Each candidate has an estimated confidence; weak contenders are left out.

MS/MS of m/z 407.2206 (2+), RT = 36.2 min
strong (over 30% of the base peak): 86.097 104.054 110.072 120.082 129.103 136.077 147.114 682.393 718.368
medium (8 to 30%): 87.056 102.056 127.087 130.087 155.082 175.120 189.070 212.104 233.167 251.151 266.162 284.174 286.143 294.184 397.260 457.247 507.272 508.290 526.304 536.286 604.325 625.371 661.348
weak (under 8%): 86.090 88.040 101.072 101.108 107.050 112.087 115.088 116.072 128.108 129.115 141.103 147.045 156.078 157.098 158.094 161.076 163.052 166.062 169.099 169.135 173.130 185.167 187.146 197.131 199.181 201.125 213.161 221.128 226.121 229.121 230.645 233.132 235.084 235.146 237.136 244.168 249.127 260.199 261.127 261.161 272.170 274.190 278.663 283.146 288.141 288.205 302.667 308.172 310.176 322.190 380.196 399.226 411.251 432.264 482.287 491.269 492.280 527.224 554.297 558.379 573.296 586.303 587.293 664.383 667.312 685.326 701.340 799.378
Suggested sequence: MGVELHK 99%
Chemical formula: C35H60N10O10S | Theoretical neutral mass: 812.4215 Da | Mass error: +6.4 ppm | Share of listed intensity explained: 51% | Bond coverage: 6 of 6 | Protein: Succinate--CoA ligase [ADP/GDP-forming] subunit alpha, mitochondrial (101739881, A0A8R2HNR7) | Organism: Bombyx mori
Assignments: 147.114: y1; 284.174: y2; 397.260: y3; 526.304: y4; 625.371: y5; 682.393: y6; 189.070: b2; 288.141: b3; 129.103: y1-H2O; 130.087: y1-NH3; 266.162: y2-H2O; 508.290: y4-H2O; 664.383: y6-H2O; 161.076: a2; 157.098: internal GV; 201.125: internal VE-CO; 229.121: internal VE; 251.151: internal LH; 286.143: internal GVE; 380.196: internal ELH; 399.226: internal GVEL; 86.097: Imm-L/I; 101.108: Imm-K; 102.056: Imm-E; 104.054: Imm-M; 110.072: Imm-H

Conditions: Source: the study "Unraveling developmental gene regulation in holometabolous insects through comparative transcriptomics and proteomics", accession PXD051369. Taxon: Bombyx mori. Sample conditions: material: whole animal; time: egg, freshly laid (white); stage: egg. Enzymatic digestion was performed using trypsin. Precursors were fragmented using HCD; instrument: Orbitrap Exploris 480.